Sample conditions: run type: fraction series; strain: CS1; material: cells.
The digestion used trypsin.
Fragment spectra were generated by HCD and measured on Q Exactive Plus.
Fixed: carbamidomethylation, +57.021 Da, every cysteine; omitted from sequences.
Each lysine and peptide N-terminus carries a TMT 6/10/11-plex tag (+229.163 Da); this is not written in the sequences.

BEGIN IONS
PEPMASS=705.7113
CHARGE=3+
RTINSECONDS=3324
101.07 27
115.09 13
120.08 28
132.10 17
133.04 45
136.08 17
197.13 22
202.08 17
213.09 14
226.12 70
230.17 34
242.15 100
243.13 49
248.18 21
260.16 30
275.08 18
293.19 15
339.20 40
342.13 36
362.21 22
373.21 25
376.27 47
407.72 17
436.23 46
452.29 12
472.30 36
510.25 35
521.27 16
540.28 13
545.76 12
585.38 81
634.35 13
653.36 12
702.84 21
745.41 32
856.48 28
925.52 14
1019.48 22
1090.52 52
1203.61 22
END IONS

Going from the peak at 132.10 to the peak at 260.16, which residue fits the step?
That is a gap of 128.06, so it matches glutamine (Q) (residue mass 128.06).

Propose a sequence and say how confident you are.
EIICCGGAINSPQLLQL [99%]

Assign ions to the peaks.
- immonium Q, 101.07
- y_1, 132.10
- immonium C(cam), 133.04
- cleaved tag, 230.17
- y_2-H2O, 242.15
- y_2-NH3, 243.13
- y_2, 260.16
- internal CGG, 275.08
- internal PQL, 339.20
- internal PQLL, 452.29
- b_2, 472.30
- b_3, 585.38
- b_4, 745.41
- b_7, 1019.48
- b_8, 1090.52
- b_9, 1203.61

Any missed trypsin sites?
No missed sites.

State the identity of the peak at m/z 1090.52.
The ion observed at m/z 1090.52 is b_8. It represents the first 8 residues (EIICCGGA), charge 1+.

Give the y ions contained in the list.
y1 and y2.